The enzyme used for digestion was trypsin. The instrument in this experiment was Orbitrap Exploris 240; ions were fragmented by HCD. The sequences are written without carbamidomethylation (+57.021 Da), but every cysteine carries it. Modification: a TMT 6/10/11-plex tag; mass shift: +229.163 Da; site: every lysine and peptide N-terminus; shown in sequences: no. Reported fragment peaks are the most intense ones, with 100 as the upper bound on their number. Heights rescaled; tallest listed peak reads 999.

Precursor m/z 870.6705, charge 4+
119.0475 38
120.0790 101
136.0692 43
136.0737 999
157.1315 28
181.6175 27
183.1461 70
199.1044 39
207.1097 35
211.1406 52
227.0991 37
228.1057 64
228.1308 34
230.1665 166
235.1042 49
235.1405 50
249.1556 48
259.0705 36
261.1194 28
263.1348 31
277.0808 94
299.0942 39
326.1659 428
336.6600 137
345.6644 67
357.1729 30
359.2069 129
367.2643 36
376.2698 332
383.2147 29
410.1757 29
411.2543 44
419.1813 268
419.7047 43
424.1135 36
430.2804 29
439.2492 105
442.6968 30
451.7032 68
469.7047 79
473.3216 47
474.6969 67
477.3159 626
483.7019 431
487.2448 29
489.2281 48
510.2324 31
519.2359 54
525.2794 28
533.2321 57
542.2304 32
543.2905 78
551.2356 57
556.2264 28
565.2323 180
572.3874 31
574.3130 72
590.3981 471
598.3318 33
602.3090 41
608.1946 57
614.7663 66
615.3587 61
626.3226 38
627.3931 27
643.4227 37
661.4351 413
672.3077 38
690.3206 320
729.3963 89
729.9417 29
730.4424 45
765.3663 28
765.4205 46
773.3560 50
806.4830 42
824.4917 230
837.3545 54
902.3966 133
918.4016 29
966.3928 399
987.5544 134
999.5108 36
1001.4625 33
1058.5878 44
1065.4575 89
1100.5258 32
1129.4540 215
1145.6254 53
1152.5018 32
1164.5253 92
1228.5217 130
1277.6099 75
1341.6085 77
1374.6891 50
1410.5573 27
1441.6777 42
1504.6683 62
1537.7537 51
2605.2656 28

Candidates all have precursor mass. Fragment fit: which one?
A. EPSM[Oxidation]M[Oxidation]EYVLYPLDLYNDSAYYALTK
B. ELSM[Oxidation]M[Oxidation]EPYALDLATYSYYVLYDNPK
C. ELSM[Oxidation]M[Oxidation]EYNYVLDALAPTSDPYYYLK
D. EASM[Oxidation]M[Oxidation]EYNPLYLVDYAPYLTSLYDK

The peptide is EPSM[Oxidation]M[Oxidation]EYVLYPLDLYNDSAYYALTK (A).

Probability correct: 99%
Peak annotations: 136.07 = Imm-Y | 183.15 = int. PL-CO | 207.11 = int. AY-CO | 211.14 = int. PL | 230.17 = tag ion | 235.10 = int. AY | 235.14 = int. YV-CO | 259.07 = int. M[Oxidation]E-H2O | 261.12 = int. YP | 263.13 = int. YV | 277.08 = int. M[Oxidation]E | 326.17 = int. PLD | 359.21 = b1 | 376.27 = y1 | 424.11 = int. M[Oxidation]M[Oxidation]E | 439.25 = int. PLDL | 477.32 = y2 | 489.23 = int. YPLD | 525.28 = b3-H2O | 543.29 = b3 | 572.39 = y3-H2O | 590.40 = y3 | 602.31 = int. PLDLY | 608.19 = int. PSM[Oxidation]M[Oxidation]E | 626.32 = b4-CH4SO | 643.42 = y4-H2O | 661.44 = y4 | 672.31 = b4-H2O | 690.32 = b4 | 773.36 = b5-CH4SO | 806.48 = y5-H2O | 824.49 = y5 | 837.35 = b5 | 902.40 = b6-CH4SO | 966.39 = b6 | 987.55 = y6 | 1058.59 = y7 | 1065.46 = b7-CH4SO | 1129.45 = b7 | 1145.63 = y8 | 1164.53 = b8-CH4SO | 1228.52 = b8 | 1277.61 = b9-CH4SO | 1341.61 = b9 | 1374.69 = y10 | 1504.67 = b10 | 1537.75 = y11